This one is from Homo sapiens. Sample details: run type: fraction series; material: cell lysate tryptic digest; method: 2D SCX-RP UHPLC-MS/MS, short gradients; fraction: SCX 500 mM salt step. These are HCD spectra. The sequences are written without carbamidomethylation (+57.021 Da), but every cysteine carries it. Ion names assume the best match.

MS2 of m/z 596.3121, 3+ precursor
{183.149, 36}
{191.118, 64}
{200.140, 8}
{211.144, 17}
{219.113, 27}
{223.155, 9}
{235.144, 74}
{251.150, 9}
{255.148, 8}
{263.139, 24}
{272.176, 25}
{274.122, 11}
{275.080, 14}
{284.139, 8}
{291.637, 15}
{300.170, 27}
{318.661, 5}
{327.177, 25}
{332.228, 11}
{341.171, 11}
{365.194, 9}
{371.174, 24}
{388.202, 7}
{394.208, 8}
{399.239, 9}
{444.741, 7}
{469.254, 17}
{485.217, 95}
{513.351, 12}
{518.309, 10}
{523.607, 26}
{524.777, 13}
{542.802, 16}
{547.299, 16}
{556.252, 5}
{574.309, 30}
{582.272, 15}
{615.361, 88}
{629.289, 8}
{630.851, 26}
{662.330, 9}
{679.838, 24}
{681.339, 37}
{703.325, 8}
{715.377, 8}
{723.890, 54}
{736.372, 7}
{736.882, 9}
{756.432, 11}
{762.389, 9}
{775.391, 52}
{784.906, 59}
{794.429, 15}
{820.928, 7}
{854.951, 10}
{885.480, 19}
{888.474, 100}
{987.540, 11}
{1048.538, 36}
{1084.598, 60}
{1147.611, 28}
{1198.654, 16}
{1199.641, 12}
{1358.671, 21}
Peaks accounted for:
m/z 332.23: y3 +GKK
m/z 518.31: y4 +W
m/z 615.36: y5 +P
m/z 775.39: y6 +C
m/z 388.20: y6 2+
m/z 888.47: y7 +L
m/z 444.74: y7 2+
m/z 987.54: y8 +V
m/z 1084.60: y9 +P
m/z 542.80: y9 2+
m/z 1358.67: y11 +CN
m/z 679.84: y11 2+
m/z 784.91: y13 2+ +PI
m/z 523.61: y13 3+
m/z 219.11: b2 +FA
m/z 703.33: b6
m/z 191.12: a2
m/z 183.15: int. PI-CO
m/z 211.14: int. PI
m/z 274.12: int. IC
m/z 275.08: int. CN
m/z 284.14: int. PW
m/z 371.17: int. PIC
m/z 469.25: int. PWGK
m/z 485.22: int. PICN
m/z 582.27: int. PICNP
m/z 681.34: int. PICNPV
Hits:
1. FAPICNPVLCPWGKK, near certain
Modifications: only the fixed ones | Molecular formula: C83H127N21O19S2 | Monoisotopic mass: 1785.9059 Da | Precursor mass error: +4.8 ppm | Intensity explained: 58% | Bonds covered: 9 of 14 | Protein: S-formylglutathione hydrolase (ESD, P10768) | Residues: 172-186 | Observed mass: 1785.914 Da